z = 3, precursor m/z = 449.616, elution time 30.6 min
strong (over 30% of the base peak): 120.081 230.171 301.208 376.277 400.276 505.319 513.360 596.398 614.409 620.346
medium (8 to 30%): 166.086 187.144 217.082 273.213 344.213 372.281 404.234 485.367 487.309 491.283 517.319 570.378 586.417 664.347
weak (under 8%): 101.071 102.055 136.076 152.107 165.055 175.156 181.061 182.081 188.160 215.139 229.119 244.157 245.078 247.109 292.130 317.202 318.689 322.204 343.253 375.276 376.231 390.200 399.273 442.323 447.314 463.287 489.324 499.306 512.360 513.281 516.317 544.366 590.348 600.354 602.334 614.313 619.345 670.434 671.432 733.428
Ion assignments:
mz,ion
376.277,y1
505.319,y2
620.346,y3
733.428,y4
301.208,b1
400.276,b2
513.360,b3
614.409,b4
487.309,y2-H2O
244.157,y2-H2O^2
602.334,y3-H2O
596.398,b4-H2O
273.213,a1
372.281,a2
485.367,a3
586.417,a4
187.144,int(LT-CO)
215.139,int(LT)
217.082,int(DE-CO)
229.119,int(ID)
245.078,int(DE)
102.055,imm E
230.171,cleaved tag
Sequences that fit:
- (+229.16)-AVLTIDEK(+229.16) 99%
Theoretical neutral mass: 1345.8223 Da; Bonds covered: 7 of 7; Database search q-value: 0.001; Neutral mass: 1345.826 Da

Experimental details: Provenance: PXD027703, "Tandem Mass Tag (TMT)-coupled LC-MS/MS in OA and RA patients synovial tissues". Sample from Homo sapiens. Sample details: run type: fraction series; material: synovial tissue; mixed groups: rheumatoid arthritis pools and osteoarthritis pools; extract: high pH reversed-phase peptide fraction. Proteolysis was carried out with trypsin. Acquired on Q Exactive with HCD.